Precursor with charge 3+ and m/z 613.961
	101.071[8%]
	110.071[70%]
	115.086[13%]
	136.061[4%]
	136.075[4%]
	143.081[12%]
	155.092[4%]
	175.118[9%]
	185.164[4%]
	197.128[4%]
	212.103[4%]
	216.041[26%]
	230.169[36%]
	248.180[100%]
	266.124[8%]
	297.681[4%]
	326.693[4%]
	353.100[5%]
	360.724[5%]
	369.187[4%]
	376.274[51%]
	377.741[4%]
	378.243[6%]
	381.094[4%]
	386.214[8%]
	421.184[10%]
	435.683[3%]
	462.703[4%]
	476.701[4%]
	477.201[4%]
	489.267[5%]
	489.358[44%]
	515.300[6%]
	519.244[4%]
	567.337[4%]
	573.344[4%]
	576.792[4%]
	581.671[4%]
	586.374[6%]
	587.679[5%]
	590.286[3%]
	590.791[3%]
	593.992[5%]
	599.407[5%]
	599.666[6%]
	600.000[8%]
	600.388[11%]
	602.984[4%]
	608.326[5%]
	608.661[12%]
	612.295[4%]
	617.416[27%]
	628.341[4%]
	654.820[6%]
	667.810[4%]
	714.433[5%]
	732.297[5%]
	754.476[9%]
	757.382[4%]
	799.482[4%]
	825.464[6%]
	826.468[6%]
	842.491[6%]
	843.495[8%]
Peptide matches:
  [+229.1629]-MGAY[+79.9663]HTIELEPNR	99%
PTMs: a TMT 6/10/11-plex tag on the N-terminus and phosphorylation on Y4; Elemental formula: C74[13C]4H124N20[15N]O26PS; Protein match: Protein pelota homolog (PELO, Q9BRX2); Residues: 96-108; Taxon: Homo sapiens; Precursor neutral mass: 1838.861 Da; Residues whose order the peaks leave open: M1-A3, H5-I7, L9-E10, P11-N12
Fragment annotation:
110.071	imm. H
136.075	imm. Y
175.118	y1
216.041	imm. Y(ph)
230.169	cleaved tag
369.187	y3-NH3
386.214	y3
476.701	b6-H2O++
477.201	b6-H2O++ M+1
489.267	b3
628.341	y5
732.297	b4
757.382	y6

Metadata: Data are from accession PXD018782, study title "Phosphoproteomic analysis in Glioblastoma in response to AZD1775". The sample is from Homo sapiens. Enzymatic digestion was performed using trypsin. Fragmentation type: HCD.